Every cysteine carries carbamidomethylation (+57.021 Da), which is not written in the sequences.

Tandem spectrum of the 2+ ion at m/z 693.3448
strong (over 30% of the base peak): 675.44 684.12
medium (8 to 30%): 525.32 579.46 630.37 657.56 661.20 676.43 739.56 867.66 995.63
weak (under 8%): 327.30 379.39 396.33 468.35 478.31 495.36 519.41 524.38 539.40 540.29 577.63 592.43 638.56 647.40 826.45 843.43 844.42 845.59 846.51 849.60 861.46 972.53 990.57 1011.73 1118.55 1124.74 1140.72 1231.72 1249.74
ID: M[Oxidation]NEQQTIEQIK[Label:13C(6)15N(2)] [99%]
Elemental formula: C50[13C]6H96N14[15N]2O22S
Mass error: +0.2 ppm
Matched intensity: 45%
Bond coverage: 9 of 10
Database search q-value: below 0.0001
Organism: Staphylococcus aureus
What each peak is:
379.39: y3-NH3
396.33: y3
519.41: b4
525.32: y4
630.37: b5-NH3
638.56: y5
647.40: b5
684.12: precursor-H2O++
739.56: y6
843.43: b7-H2O
844.42: b7-NH3
845.59: b7-NH3 M+1
849.60: y7-H2O
861.46: b7
867.66: y7
972.53: b8-H2O
990.57: b8
995.63: y8
1118.55: b9
1124.74: y9
1231.72: b10

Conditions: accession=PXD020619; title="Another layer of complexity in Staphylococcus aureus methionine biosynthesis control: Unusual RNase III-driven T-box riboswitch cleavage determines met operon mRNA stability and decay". Source organism: Staphylococcus aureus subsp. aureus str. Newman. Experimental condition: strain: Newman; material: cells; medium: chemically defined medium without methionine; treatment: methionine addition after methionine deprivation; dose: 10 mM methionine. The proteins had been digested by trypsin. Fragments were measured at unit resolution, so match them within 0.5 m/z.